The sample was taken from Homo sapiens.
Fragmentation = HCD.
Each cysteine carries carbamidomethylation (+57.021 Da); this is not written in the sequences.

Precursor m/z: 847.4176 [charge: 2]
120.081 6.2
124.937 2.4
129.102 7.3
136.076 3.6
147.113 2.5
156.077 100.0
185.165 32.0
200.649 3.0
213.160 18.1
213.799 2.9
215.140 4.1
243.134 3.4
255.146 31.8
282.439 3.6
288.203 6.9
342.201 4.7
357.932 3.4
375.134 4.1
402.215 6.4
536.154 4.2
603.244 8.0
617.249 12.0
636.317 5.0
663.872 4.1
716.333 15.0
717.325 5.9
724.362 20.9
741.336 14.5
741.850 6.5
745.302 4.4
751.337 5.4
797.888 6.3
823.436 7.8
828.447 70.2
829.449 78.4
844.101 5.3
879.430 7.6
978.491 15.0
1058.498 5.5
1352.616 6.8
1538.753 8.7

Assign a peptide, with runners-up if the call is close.
VIECDVVKDYAFVH (0.99)

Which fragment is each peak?
156.077: y1 | 255.146: y2 | 402.215: y3 | 636.317: y5 | 751.337: y6 | 879.430: y7 | 978.491: y8 | 1352.616: y11 | 741.336: y12^2+ | 797.888: y13^2+ | 213.160: b2 | 342.201: b3 | 617.249: b5 | 716.333: b6 | 1058.498: b9 | 1538.753: b13 | 185.165: a2 | 215.140: internal-IE-28 | 243.134: internal-IE | 375.134: internal-CDV | 120.081: immonium F | 136.076: immonium Y

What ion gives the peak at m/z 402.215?
The m/z 402.215 peak is y3, meaning the last 3 residues (FVH), charge 1+.

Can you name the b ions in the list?
b2, b3, b5, b6, b9 and b13.

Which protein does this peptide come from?
RNA-binding protein 14 (RBM14, Q96PK6), residues 105 to 118.

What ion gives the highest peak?
Assignment for m/z 156.077: y1, i.e. the last residue (H), charge 1+.